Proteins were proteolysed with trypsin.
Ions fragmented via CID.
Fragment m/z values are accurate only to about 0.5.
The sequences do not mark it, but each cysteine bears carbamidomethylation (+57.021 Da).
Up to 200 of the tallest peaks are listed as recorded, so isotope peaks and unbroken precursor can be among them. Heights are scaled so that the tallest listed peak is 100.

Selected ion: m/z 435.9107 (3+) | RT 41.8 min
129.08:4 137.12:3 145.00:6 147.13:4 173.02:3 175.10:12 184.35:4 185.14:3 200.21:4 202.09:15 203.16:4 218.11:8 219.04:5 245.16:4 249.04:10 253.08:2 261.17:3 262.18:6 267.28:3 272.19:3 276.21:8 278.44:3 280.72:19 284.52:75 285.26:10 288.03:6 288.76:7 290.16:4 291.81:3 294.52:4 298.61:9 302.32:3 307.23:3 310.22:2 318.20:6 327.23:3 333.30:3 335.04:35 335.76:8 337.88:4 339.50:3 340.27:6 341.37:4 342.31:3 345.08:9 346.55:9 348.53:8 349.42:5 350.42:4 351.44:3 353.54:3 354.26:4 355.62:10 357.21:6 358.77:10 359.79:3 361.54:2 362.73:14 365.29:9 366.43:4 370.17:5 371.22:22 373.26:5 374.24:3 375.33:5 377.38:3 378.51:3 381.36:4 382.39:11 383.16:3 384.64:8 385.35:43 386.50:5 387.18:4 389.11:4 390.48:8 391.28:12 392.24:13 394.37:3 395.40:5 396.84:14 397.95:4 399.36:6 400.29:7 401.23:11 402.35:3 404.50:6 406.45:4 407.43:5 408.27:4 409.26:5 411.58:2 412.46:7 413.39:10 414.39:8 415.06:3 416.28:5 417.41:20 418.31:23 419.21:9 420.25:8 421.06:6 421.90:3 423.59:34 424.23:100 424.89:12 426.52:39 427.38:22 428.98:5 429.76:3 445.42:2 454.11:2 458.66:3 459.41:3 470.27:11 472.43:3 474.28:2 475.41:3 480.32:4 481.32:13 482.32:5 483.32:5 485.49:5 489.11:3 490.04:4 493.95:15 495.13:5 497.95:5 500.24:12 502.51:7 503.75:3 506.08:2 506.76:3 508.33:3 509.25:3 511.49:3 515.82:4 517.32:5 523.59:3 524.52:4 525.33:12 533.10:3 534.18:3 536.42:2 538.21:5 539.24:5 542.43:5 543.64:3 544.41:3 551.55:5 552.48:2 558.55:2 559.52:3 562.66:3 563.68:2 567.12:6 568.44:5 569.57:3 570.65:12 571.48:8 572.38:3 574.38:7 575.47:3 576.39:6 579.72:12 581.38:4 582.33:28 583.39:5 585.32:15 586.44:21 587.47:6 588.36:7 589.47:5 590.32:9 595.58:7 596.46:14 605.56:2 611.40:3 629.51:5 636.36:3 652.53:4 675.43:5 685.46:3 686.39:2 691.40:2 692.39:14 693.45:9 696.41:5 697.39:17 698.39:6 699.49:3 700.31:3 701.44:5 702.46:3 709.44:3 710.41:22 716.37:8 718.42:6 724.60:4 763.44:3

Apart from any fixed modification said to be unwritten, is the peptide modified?
Yes, it has a heavy SILAC label on K2 and a heavy SILAC label on K10.

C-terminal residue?
Lysine (K).

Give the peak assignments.
318.20 [y2], 481.32 [y3], 582.33 [y4], 710.41 [y5], 391.28 [y6 2+], 525.33 [b4], 596.46 [b5], 362.73 [b6 2+], 413.39 [b7 2+], 482.32 [y3 isotope], 583.39 [y4 isotope]

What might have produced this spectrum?
FK[Label:13C(6)15N(2)]QIAQTYYK[Label:13C(6)15N(2)]
Probability: 99%
Lower-ranked matches: -

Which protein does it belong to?
Aminotransferase, class V (NWMN_1616, A0A0H3K8Z8), residues 94 to 103.

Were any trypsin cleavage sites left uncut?
Zero missed sites.

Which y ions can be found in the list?
y2, y3, y4, y5 and y6.

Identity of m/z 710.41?
At m/z 710.41 the ion is y5, which denotes the last 5 residues (QTYYK), charge 1+.